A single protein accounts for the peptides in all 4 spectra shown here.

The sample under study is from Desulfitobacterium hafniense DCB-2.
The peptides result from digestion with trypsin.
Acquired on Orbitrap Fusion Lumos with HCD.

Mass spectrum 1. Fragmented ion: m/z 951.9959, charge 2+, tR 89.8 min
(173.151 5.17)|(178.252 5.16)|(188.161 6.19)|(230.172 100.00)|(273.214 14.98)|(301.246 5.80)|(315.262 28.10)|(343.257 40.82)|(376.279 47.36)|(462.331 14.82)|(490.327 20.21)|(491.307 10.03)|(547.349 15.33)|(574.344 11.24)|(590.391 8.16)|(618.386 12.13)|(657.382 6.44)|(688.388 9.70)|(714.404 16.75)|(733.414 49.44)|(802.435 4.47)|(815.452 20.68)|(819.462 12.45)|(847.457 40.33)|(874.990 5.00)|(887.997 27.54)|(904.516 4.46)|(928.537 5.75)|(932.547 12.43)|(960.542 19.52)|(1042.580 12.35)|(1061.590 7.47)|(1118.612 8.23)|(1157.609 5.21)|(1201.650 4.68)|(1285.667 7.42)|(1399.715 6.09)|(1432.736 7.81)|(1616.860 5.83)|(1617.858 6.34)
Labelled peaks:
376.28,y1
491.31,y2
343.26,b1
490.33,b2
547.35,b3
618.39,b4
733.41,b5
847.46,b6
960.54,b7
1061.59,b8
1118.61,b9
574.34,y3-CH4SO
1201.65,b10-CH4SO
315.26,a1
462.33,a2
590.39,a4
819.46,a6
932.55,a7
230.17,whole tag
Likeliest peptide: (tmt)-LFGADNITGM(ox)M(ox)DK(tmt)
Confidence: 99%

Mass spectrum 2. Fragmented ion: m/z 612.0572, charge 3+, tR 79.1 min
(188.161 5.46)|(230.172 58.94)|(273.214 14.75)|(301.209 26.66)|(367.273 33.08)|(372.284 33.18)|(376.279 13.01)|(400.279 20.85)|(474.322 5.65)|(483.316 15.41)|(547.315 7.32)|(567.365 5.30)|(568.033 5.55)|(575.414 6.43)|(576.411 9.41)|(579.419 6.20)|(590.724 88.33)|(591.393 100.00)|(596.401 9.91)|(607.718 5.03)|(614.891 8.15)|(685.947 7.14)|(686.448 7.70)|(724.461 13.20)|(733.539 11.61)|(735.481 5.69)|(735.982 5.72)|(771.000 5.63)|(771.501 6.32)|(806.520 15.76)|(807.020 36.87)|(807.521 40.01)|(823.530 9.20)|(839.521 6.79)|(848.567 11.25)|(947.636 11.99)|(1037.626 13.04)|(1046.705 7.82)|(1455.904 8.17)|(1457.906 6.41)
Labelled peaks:
376.28,y1
733.54,y2
367.27,y2++
848.57,y3
947.64,y4
474.32,y4++
1046.71,y5
301.21,b1
400.28,b2
547.32,b3
483.32,b3-CH4SO
596.40,b4-CH4SO
724.46,b5-CH4SO
823.53,b6-CH4SO
1037.63,b8-CH4SO
273.21,a1
372.28,a2
590.72,parent-CH4SO+++
230.17,whole tag
Likeliest peptide: (tmt)-AVM(ox)LQVVDK(tmt)K(tmt)
Confidence: 99%

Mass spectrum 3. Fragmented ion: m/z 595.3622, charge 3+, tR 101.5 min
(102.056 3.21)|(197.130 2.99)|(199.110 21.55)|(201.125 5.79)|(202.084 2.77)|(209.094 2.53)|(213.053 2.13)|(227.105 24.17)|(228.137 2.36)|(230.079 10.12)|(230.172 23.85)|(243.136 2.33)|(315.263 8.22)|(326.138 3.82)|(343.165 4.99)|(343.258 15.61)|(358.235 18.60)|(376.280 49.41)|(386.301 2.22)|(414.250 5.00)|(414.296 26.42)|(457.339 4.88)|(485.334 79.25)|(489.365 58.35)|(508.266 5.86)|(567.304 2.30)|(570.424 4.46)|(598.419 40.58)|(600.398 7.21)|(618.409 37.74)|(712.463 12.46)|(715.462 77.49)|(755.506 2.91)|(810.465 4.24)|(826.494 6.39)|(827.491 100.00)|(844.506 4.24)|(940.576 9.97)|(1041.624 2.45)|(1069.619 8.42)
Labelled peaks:
376.28,y1
489.37,y2
618.41,y3
715.46,y4
358.24,y4++
844.51,y5
343.26,b1
414.30,b2
485.33,b3
598.42,b4
712.46,b5
827.49,b6
940.58,b7
1069.62,b8
600.40,y3-H2O
826.49,y5-H2O
810.47,b6-NH3
315.26,a1
386.30,a2
457.34,a3
570.42,a4
1041.62,a8
199.11,internal EP-CO
202.08,internal ND-CO
209.09,internal EP-H2O
227.11,internal EP
228.14,internal IN
230.08,internal ND
243.14,internal LE
343.17,internal IND
102.06,Imm-E
230.17,whole tag
Likeliest peptide: (tmt)-IAAINDLEPEIK(tmt)
Confidence: 99%

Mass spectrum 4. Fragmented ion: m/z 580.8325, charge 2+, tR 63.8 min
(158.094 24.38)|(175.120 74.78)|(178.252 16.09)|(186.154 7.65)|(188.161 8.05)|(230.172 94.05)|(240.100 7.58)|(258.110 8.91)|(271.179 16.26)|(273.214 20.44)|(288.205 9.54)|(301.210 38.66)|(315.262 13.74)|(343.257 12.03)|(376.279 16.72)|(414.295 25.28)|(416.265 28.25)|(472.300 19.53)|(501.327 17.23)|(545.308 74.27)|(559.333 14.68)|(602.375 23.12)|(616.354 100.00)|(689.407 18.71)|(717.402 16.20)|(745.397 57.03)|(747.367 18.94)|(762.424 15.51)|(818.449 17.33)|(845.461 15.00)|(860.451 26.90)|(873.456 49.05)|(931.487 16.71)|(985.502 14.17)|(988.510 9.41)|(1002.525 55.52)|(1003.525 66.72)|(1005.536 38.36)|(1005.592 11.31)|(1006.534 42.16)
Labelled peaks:
175.12,y1
288.21,y2
416.27,y3
545.31,y4
747.37,y6
860.45,y7
301.21,b1
414.30,b2
501.33,b3
616.35,b4
745.40,b5
873.46,b6
158.09,y1-NH3
271.18,y2-NH3
273.21,a1
717.40,a5
845.46,a6
240.10,internal EQ-H2O
258.11,internal EQ
230.17,whole tag
Likeliest peptide: (tmt)-ALSDEQLR
Confidence: 99%

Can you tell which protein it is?
Protein translocase subunit SecA (secA, Q24MT3).

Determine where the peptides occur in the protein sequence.
IAAINDLEPEIK (22-33), ALSDEQLR (34-41), LFGADNITGMMDK (547-559), AVMLQVVDKK (713-722).

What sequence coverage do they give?
Sequence coverage: 43/834 residues, 5%.